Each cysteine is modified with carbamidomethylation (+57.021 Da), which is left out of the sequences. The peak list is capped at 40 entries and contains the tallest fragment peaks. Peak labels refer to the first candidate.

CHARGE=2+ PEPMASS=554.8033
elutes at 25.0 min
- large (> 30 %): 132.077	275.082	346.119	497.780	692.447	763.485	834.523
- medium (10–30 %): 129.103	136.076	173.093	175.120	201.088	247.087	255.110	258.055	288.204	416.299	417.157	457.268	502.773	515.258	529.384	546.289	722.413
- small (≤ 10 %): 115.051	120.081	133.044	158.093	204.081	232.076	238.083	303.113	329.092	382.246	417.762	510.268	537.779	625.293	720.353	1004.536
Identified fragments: 834.523 y7, 763.485 y6, 275.082 b2, 692.447 y5, 346.119 b3, 497.780 y8++, 175.120 y1, 529.384 y4, 136.076 Imm-Y, 546.289 parent-NH3++, 288.204 y2, 416.299 y3, 247.087 a2, 258.055 b2-NH3, 417.157 b4, 133.044 Imm-C(cam), 329.092 b3-NH3, 417.762 y7++, 232.076 int(CA), 303.113 int(CAA), 382.246 y6++, 204.081 int(CA-CO), 158.093 y1-NH3
Proposed peptide: NCAAYLKLR, almost certain
Modifications: only the fixed ones | Monoisotopic mass: 1107.5859 Da | Precursor mass error: +5.5 ppm | Share of listed intensity explained: 70% | Cleavages seen: 8 of 8 | Observed mass: 1107.592 Da | Order not shown by the fragments: none

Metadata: The sample was sourced from Homo sapiens. Experimental condition: strain: HUVEC; material: endothelial cell lysate immunoprecipitate; treatment: VEGF; time: 10 min; extract: control IP (mouse IgG); method: nanoLC-MS/MS Q Exactive, label-free DDA. Digestion enzyme: trypsin. The data were collected using HCD fragmentation.